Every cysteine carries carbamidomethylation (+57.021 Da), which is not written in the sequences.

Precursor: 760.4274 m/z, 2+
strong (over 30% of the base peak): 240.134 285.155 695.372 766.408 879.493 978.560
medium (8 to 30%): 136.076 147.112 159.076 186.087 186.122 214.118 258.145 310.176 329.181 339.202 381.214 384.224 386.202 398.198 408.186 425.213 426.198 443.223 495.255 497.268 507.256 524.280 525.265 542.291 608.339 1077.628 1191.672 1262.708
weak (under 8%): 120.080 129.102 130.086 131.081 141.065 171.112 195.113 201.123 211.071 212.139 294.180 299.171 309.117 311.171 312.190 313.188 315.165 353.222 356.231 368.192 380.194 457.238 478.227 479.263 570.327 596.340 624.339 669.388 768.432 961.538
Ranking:
#1 GTVANVVLASLNAYK: 99%
Mods: none; Theoretical neutral mass: 1518.8406 Da; Error: -0.2 ppm
Peaks accounted for: y1-H2O 129.102, y1-NH3 130.086, a2 131.081, imm. Y 136.076, b2-H2O 141.065, y1 147.112, b2 159.076, internal-VA 171.112, internal-AN 186.087, internal-NV-CO 186.122, internal-TV 201.123, internal-NV 214.118, b3-H2O 240.134, b3 258.145, internal-VAN 285.155, internal-LNA 299.171, y2 310.176, b4-H2O 311.171, internal-NVV 313.188, internal-SLN 315.165, b4 329.181, y3 381.214, internal-VANV 384.224, internal-TVAN 386.202, b5-H2O 425.213, b5-NH3 426.198, b5 443.223, y4-NH3 478.227, y4 495.255, b6-H2O 524.280, b6-NH3 525.265, b6 542.291, y11^2 596.340, y5 608.339, b7-NH3 624.339, y6 695.372, y7 766.408, y8 879.493, y9-NH3 961.538, y9 978.560, y10 1077.628, y11 1191.672, y12 1262.708

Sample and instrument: Digestion protease: trypsin. Instrument: Q Exactive HF, HCD.